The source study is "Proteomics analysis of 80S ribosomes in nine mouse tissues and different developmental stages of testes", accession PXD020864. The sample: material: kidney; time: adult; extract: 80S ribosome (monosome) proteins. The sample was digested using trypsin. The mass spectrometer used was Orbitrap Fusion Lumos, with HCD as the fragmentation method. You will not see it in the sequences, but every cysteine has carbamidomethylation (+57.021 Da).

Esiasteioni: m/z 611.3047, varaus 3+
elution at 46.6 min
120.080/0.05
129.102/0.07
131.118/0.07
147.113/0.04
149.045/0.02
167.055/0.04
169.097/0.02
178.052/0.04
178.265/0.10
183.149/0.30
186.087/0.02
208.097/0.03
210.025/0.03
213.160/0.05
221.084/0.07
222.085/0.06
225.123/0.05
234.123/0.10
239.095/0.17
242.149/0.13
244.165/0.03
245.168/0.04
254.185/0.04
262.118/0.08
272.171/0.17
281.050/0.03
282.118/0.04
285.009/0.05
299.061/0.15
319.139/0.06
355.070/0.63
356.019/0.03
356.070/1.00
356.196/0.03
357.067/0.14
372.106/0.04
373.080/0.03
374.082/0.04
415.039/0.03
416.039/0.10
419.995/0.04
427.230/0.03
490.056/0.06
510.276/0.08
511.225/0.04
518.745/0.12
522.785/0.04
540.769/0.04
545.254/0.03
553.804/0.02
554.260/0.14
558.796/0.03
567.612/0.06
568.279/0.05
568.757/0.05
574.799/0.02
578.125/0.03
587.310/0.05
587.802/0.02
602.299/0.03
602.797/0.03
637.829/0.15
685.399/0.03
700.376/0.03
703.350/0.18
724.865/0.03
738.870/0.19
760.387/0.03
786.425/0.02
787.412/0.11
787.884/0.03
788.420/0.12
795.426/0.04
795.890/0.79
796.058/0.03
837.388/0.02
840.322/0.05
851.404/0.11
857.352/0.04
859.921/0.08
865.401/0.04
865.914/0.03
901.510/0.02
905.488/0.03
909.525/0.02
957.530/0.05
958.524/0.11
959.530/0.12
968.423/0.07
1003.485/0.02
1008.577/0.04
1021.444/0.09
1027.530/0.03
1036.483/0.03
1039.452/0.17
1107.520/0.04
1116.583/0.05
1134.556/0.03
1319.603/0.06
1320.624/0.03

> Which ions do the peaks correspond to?
272.171 y2
957.530 y8
522.785 y9++
587.310 y10++
637.829 y11++
703.350 y12++
738.870 y13++
795.890 y14++
859.921 y15++
242.149 b2
356.196 b3
427.230 b4
1027.530 y9-NH3
851.404 y15-NH3++
225.123 b2-NH3

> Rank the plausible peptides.
LQNAMTESGVMLREPR, probability 90%